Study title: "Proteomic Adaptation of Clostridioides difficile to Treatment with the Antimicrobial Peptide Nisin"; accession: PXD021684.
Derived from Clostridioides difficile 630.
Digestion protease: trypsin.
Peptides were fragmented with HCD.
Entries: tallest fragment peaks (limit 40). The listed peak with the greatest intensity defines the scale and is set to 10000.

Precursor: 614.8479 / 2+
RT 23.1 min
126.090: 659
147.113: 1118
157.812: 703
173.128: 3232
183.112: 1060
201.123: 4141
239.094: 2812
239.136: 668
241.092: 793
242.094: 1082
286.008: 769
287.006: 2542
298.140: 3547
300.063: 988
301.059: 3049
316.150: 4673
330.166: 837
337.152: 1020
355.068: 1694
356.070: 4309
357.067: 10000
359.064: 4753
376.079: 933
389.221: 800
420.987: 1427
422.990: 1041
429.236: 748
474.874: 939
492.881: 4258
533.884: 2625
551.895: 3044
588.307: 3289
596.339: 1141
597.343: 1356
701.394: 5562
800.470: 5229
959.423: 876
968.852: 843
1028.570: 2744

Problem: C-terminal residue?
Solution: Lysine, K.

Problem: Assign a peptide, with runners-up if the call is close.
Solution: VTDIVLNNNVK
Certainty: 0.99

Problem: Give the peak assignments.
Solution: 147.113 y1 | 173.128 a2 | 183.112 b2-18 | 201.123 b2 | 298.140 b3-18 | 316.150 b3 | 330.166 int(TDI) | 429.236 b4 | 588.307 y5 | 701.394 y6 | 800.470 y7 | 1028.570 y9